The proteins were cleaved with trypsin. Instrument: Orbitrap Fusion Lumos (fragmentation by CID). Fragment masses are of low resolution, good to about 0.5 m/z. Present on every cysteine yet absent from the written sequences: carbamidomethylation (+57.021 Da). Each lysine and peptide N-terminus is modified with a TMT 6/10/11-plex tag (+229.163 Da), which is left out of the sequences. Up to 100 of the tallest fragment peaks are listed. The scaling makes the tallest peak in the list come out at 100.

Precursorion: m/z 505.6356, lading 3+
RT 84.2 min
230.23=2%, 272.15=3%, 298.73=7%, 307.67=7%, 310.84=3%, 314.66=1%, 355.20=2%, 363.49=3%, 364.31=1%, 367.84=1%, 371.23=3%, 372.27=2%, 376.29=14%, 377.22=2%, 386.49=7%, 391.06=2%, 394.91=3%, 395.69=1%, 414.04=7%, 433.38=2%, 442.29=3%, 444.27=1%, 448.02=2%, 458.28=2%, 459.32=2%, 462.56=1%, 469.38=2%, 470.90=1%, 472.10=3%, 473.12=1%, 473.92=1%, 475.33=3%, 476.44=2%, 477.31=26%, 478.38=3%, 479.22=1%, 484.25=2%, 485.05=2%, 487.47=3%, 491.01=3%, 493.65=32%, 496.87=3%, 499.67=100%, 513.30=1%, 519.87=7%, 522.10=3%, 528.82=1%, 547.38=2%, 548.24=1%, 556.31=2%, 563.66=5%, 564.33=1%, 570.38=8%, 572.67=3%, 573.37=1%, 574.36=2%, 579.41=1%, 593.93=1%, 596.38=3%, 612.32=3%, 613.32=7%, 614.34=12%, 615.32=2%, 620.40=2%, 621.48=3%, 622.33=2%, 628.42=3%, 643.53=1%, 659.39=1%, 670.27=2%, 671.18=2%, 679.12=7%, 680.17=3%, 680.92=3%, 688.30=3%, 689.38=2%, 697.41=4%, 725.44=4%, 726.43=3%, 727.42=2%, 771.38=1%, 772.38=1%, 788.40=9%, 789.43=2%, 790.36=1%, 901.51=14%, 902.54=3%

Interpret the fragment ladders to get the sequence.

The precursor ion at m/z 505.6356 carries charge 3+, so its neutral mass is 1513.885 Da.

Here is the y series, read from the C-terminus and starting from water plus a proton (19.018):
y1 376.29: +357.27 = K(+229.16)
y2 477.31: +101.02 = T
y3 614.34: +137.03 = H
Whole peptide (MH+) minus the last y ion: 900.55 = an unread stretch

The b ladder begins at 1.007 (a proton) and is read from the N-terminus:
b2 442.29: +441.28 = possibly D + P, or L/I + V, after taking off the terminal +229.16
b3 628.42: +186.13 = W
b4 788.40: +159.98 = C(+57.02)
b5 901.51: +113.11 = L/I
Taking water and the last b ion from MH+ leaves 595.37 = an unread stretch

The steps fix [gap 441.28]WCLHTK, where a mass stands for residues that they leave open. Read L as L or I.

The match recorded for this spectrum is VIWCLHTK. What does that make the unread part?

(tmt)-VI accounts for the 441.28 gap (calc. 441.315).
Peptide mass: 1513.884 Da (calculated).

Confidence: 99%
Identified fragments: [(376.29, "y1"), (377.22, "y1 isotope"), (442.29, "b2"), (459.32, "y2-H2O"), (477.31, "y2"), (478.38, "y2 isotope"), (499.67, "precursor-H2O+++"), (519.87, "b6++"), (570.38, "b7++"), (596.38, "y3-H2O"), (614.34, "y3"), (615.32, "y3 isotope"), (628.42, "b3"), (788.40, "b4"), (789.43, "b4 isotope"), (901.51, "b5"), (902.54, "b5 isotope")]